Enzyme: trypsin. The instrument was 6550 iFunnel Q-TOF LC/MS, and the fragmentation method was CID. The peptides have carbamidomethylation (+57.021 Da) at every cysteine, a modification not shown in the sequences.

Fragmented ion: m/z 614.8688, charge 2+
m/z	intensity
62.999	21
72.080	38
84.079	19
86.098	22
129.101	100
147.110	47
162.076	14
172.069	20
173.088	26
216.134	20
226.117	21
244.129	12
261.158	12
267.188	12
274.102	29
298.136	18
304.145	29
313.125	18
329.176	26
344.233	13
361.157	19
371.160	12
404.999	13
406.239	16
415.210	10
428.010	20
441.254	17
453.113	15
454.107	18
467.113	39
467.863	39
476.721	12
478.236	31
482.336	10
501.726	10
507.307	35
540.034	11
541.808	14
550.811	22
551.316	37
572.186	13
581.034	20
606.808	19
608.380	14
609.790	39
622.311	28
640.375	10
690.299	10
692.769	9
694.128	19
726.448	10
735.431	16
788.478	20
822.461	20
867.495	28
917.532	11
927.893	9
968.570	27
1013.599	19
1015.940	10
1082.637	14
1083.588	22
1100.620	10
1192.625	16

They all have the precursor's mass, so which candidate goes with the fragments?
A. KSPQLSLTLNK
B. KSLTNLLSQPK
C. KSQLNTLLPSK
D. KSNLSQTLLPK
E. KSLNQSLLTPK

It is A, KSPQLSLTLNK.

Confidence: very high, 98%
Fragment annotation:
mz,ion
86.098,L/I immonium
129.101,y1-H2O+
147.110,y1+
216.134,b2+
244.129,y2-NH3+
261.158,y2+
441.254,b4+
507.307,y9++
541.808,b10++
550.811,y10++
788.478,y7+
968.570,b9+
1013.599,y9+
1082.637,b10+
1083.588,y10-NH3+
1100.620,y10+